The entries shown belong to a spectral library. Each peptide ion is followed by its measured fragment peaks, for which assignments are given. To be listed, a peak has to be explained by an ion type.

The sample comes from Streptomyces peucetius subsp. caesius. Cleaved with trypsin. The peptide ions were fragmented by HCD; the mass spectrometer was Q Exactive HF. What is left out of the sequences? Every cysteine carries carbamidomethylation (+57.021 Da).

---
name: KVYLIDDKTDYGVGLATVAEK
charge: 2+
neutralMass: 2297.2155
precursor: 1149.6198
peaks:
- [347.194, 100, "y3"]
- [1681.819, 86, "y16"]
- [617.403, 81, "b5"]
- [504.324, 79, "b4"]
- [788.451, 70, "y8"]
- [944.540, 68, "y10"]
- [1107.615, 68, "y11"]
- [1323.677, 60, "y13"]
- [547.308, 56, "y5"]
- [847.453, 55, "b7"]
- [446.261, 52, "y4"]
- [1567.806, 49, "b14"]
- [1451.778, 47, "y14"]
- [732.430, 47, "b6"]
- [1566.786, 46, "y15"]
- [589.408, 42, "a5"]
- [1794.895, 41, "y17"]
- [1222.628, 38, "y12"]
- [277.157, 37, "int(YL)"]
- [476.325, 37, "a4"]
- [618.341, 36, "y6"]
- [391.234, 35, "b3"]
- [258.145, 34, "y2-H2O"]
- [1510.775, 32, "b13"]
- [249.160, 31, "int(YL-CO)"]
- [1191.624, 29, "b10"]
- [975.550, 27, "b8"]
- [276.155, 25, "y2"]
- [1140.596, 24, "parent-H2O++"]
- [263.140, 21, "int(VY)"]
- [376.223, 21, "int(VYL)"]
- [731.419, 21, "y7"]
- [373.220, 19, "b3-H2O"]
- [1908.021, 18, "y18"]
- [228.175, 17, "b2"]
How sure: near certain, 99%

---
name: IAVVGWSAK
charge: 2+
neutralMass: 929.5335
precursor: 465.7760
peaks:
- [86.097, 100, "imm. L/I"]
- [185.129, 43, "b2"]
- [157.134, 39, "a2"]
- [72.081, 32, "imm. V"]
- [548.282, 21, "y5"]
- [647.351, 17, "y6"]
- [305.183, 16, "y3"]
- [746.418, 12, "y7"]
- [129.103, 12, "y1-H2O"]
- [147.113, 12, "y1"]
- [171.149, 10, "int(VV-CO)"]
- [143.118, 8, "int(AV-CO)"]
- [159.092, 8, "imm. W"]
- [84.081, 6, "imm. K-NH3"]
- [284.198, 6, "b3"]
- [817.454, 6, "y8"]
- [218.150, 5, "y2"]
- [130.087, 4, "y1-NH3"]
- [171.113, 4, "int(AV)"]
- [199.145, 4, "int(VV)"]
- [491.263, 3, "y4"]
- [331.140, 3, "int(GWS)"]
- [244.108, 3, "int(GW)"]
- [201.124, 2, "y2-NH3"]
- [343.175, 2, "int(VGW)"]
- [200.141, 2, "y2-H2O"]
How sure: near certain, 99%

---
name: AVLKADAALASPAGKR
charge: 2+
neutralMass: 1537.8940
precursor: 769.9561
peaks:
- [1127.620, 100, "y12"]
- [1056.580, 56, "y11"]
- [941.553, 44, "y10"]
- [686.398, 42, "y7"]
- [242.187, 41, "int(LK)"]
- [799.480, 38, "y8"]
- [870.519, 38, "y9"]
- [171.113, 37, "b2"]
- [175.119, 33, "y1"]
- [143.118, 25, "a2"]
- [615.357, 23, "y6"]
- [628.362, 23, "y13++"]
- [528.329, 20, "y5"]
- [1255.722, 20, "y13"]
- [684.902, 18, "y14++"]
- [598.353, 14, "b6"]
- [483.330, 14, "b5"]
- [284.197, 11, "b3"]
- [465.322, 9, "b5-H2O"]
- [141.102, 9, "int(PA-CO)"]
- [169.098, 8, "int(PA)"]
- [386.204, 7, "int(KADA)"]
- [1368.796, 7, "y14"]
- [669.388, 6, "b7"]
How sure: near certain, 99%

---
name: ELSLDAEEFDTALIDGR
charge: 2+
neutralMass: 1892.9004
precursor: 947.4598
peaks:
- [232.141, 100, "y2"]
- [1007.518, 56, "y9"]
- [1336.638, 45, "y12"]
- [1136.564, 44, "y10"]
- [215.139, 41, "a2"]
- [745.419, 41, "y7"]
- [1265.602, 40, "y11"]
- [312.156, 38, "b3-H2O"]
- [347.168, 36, "y3"]
- [1451.663, 35, "y13"]
- [860.449, 34, "y8"]
- [173.128, 26, "int(LS-CO)"]
- [316.151, 25, "int(SLD)"]
- [201.124, 21, "int(LS)"]
- [243.134, 21, "b2"]
- [460.252, 20, "y4"]
- [573.337, 17, "y5"]
- [225.123, 17, "b2-H2O"]
- [644.375, 16, "y6"]
- [175.119, 12, "y1"]
- [187.071, 12, "int(DA)"]
- [540.266, 12, "b5-H2O"]
- [300.155, 11, "int(LDA)"]
- [330.167, 11, "b3"]
- [1651.767, 10, "y15"]
- [229.117, 10, "int(LD)"]
- [1247.584, 9, "y11-H2O"]
- [425.242, 9, "b4-H2O"]
- [330.129, 8, "int(AEE)"]
- [316.115, 8, "int(DAE)"]
- [259.093, 8, "int(EE)"]
- [201.088, 8, "int(AE)"]
- [185.127, 7, "int(AL)"]
- [611.304, 6, "b6-H2O"]
- [445.160, 6, "int(DAEE)"]
How sure: near certain, 99%